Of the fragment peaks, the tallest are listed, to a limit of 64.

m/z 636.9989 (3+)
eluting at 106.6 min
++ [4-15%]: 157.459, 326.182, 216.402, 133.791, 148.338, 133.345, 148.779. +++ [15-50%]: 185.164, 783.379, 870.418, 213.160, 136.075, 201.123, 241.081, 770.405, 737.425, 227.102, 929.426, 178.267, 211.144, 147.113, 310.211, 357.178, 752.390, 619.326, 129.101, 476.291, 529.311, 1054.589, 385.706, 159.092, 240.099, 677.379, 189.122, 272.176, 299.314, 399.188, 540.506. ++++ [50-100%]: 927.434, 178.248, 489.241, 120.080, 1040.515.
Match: VIEQVNSVIGSFFANER
Estimated confidence: 0.90
Chemical formula: C85H133N23O27; Calculated mass: 1907.9741 Da; Precursor mass error: +0.4 ppm; Bond coverage: 7 of 16; Neutral mass: 1907.975 Da
What each peak is: 120.080 [Imm-F], 185.164 [a2], 213.160 [b2], 357.178 [int EQV], 489.241 [y4], 752.390 [b7-H2O], 770.405 [b7], 783.379 [y6], 870.418 [y7], 927.434 [y8], 1040.515 [y9]

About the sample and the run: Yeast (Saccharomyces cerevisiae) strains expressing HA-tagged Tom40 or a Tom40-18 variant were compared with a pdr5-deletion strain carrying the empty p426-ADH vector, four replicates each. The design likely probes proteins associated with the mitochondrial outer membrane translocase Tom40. Sample details: organism: Saccharomyces cerevisiae. Digested with trypsin. The peptide ions were fragmented by HCD.